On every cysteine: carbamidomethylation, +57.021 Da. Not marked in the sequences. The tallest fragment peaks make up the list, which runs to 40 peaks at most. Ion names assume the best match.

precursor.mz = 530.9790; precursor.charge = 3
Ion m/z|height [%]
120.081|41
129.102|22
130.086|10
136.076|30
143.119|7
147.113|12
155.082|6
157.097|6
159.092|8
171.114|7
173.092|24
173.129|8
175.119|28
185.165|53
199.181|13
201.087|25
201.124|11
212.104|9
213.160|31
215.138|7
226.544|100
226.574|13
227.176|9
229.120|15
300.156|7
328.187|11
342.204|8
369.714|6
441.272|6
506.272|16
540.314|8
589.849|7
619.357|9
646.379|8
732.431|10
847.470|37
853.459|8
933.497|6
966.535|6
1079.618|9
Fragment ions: no assignments
Match: no confident match
Neutral mass: 1589.915 Da

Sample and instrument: The sample: material: tomb wall material. Cleavage enzyme: trypsin. The instrument was Orbitrap Exploris 480.